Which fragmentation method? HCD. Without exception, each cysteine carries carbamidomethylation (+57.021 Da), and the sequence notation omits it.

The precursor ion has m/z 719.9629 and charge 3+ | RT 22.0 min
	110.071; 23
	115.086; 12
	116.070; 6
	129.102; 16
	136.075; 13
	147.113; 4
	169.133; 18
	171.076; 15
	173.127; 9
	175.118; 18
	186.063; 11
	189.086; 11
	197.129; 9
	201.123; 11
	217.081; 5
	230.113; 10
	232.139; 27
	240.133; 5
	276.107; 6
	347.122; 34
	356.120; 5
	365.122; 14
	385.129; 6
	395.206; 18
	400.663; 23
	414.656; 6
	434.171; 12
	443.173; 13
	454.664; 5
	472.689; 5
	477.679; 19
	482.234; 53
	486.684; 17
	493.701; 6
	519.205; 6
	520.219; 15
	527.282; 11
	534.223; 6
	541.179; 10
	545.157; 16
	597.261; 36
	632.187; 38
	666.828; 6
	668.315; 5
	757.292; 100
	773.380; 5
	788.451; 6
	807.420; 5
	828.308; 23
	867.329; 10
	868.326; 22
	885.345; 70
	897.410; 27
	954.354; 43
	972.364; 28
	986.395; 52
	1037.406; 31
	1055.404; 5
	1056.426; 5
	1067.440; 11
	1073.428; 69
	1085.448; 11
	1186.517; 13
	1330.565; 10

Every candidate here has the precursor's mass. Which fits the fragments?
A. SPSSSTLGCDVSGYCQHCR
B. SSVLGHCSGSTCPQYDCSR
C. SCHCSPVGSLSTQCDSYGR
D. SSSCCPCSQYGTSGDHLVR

Which one? C, SCHCSPVGSLSTQCDSYGR.

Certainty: secure
Peak annotations: 175.118 y1; 232.139 y2; 395.206 y3; 482.234 y4; 597.261 y5; 757.292 y6; 986.395 y8; 493.701 y8++; 1073.428 y9; 1186.517 y10; 1330.565 y12; 385.129 b3; 545.157 b4; 632.187 b5; 365.122 b6++; 828.308 b7; 414.656 b7++; 443.173 b8++; 972.364 b9; 486.684 b9++; 1085.448 b10; 868.326 y7-NH3; 1055.404 y9-H2O; 356.120 b6-H2O++; 867.329 b8-H2O; 954.354 b9-H2O; 477.679 b9-H2O++; 1067.440 b10-H2O; 534.223 b10-H2O++; 169.133 internal PV-CO; 171.076 internal ST-H2O; 173.127 internal SL-CO; 189.086 internal ST; 197.129 internal PV; 201.123 internal SL; 230.113 internal TQ; 110.071 Imm-H; 136.075 Imm-Y